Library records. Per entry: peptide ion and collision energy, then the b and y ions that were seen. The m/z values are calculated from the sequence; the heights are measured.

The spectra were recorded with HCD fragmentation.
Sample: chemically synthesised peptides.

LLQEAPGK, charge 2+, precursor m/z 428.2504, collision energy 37
301.187 <999> y3
372.224 <216> y4
204.134 <190> y2
147.113 <113> y1
629.325 <69> y6
501.267 <68> y5
227.175 <49> b2
742.409 <35> y7
355.234 <7> b3
315.166 <4> y6^2+
186.616 <3> y4^2+

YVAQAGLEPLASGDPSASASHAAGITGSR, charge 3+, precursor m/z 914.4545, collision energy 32
955.472 <999> y21^2+
685.345 <734> y15^2+
1369.682 <705> y15
956.491 <525> y10
263.139 <494> b2
850.403 <240> y19^2+
732.400 <224> y8
661.363 <223> y7
590.326 <213> y6
334.176 <209> b3
814.885 <199> y18^2+
420.220 <195> y4
1114.560 <181> y12
462.235 <174> b4
869.459 <135> y9
1019.993 <122> y22^2+
1628.762 <119> y18
533.272 <118> b5
1027.528 <110> y11
1105.046 <107> y24^2+
319.172 <101> y3
771.369 <97> y17^2+
1541.730 <83> y17
1185.597 <82> y13
832.420 <78> b8
1272.629 <72> y14
703.377 <66> b7
1140.564 <63> y25^2+
175.119 <58> y1
906.945 <54> y20^2+
1699.799 <52> y19
742.858 <47> y16^2+
1484.709 <38> y16
435.233 <37> y9^2+
1240.606 <34> b27^2+
636.818 <34> y14^2+
593.302 <32> y13^2+
557.784 <32> y12^2+
1909.936 <25> y21
1240.112 <21> y27^2+
1076.519 <21> b23^2+
1076.535 <21> y23^2+
514.268 <21> y11^2+
262.151 <19> y2
478.749 <13> y10^2+
1372.674 <13> b14
1204.594 <10> y26^2+
1812.883 <8> y20
1113.594 <7> b11
1161.572 <6> b25^2+

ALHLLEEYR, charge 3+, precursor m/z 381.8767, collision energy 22
467.225 <999> y3
338.182 <804> y2
596.267 <557> y4
435.271 <485> b4
548.355 <381> b5
322.187 <330> b3
536.793 <255> y8^2+
480.251 <237> y7^2+
175.119 <232> y1
677.398 <146> b6
822.436 <63> y6
709.352 <61> y5
274.681 <59> b5^2+
185.128 <27> b2
403.724 <23> b7^2+
298.637 <23> y4^2+
169.595 <20> y2^2+
355.179 <20> y5^2+
806.441 <18> b7
218.139 <16> b4^2+
411.721 <4> y6^2+

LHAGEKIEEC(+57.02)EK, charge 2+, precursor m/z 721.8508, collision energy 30
251.150 <999> b2
1192.551 <779> y10
665.309 <705> y11^2+
1121.514 <349> y9
322.187 <328> b3
596.779 <194> y10^2+
565.229 <130> y4
694.271 <124> y5
935.450 <117> y7
807.355 <111> y6
436.186 <98> y3
508.251 <97> b5
147.113 <76> y1
1007.516 <73> b9
1296.589 <60> b11
276.155 <57> y2
1064.493 <55> y8
878.473 <52> b8
648.798 <49> b11^2+
636.346 <42> b6
749.430 <38> b7
1167.546 <29> b10
584.277 <23> b10^2+

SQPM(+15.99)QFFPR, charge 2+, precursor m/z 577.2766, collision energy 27
469.731 <999> y7^2+
938.455 <446> y7
216.098 <235> b2
694.367 <51> y5
272.172 <45> y2
419.240 <32> y3
566.309 <26> y4
841.403 <17> y6
421.205 <9> y6^2+
175.119 <6> y1
882.381 <4> b7
735.313 <4> b6
533.761 <2> y8^2+
313.151 <2> b3
460.186 <2> b4
588.245 <2> b5

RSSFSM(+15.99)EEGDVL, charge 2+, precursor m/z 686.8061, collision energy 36
1142.442 <999> b10
712.308 <491> b6
841.351 <427> b7
478.241 <359> b4
565.273 <319> b5
231.170 <248> y2
132.102 <198> y1
970.393 <128> b8
421.179 <81> b7^2+
1027.415 <80> b9
331.172 <71> b3
1241.510 <37> b11
356.658 <29> b6^2+

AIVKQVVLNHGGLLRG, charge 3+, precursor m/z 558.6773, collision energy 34
572.352 <999> y6
185.128 <644> b2
355.209 <510> y7^2+
695.917 <416> y13^2+
709.410 <373> y7
823.453 <367> y8
631.870 <314> y12^2+
567.841 <304> y11^2+
745.452 <280> y14^2+
936.537 <256> y9
515.330 <225> y5
518.307 <220> y10^2+
1035.606 <218> y10
284.197 <211> b3
412.230 <163> y8^2+
639.419 <159> b6
468.772 <146> y9^2+
738.487 <112> b7
1134.674 <103> y11
345.224 <74> y3
232.140 <62> y2
540.350 <60> b5

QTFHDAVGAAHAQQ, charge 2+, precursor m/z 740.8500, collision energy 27
147.076 <999> y1
682.327 <319> y7
603.786 <289> b12^2+
626.297 <262> y12^2+
967.459 <261> y10
852.432 <230> y9
998.469 <218> b10
1104.518 <214> y11
275.135 <214> y2
568.268 <186> b11^2+
799.373 <177> b7
552.763 <173> y11^2+
554.268 <170> y5
927.432 <163> b9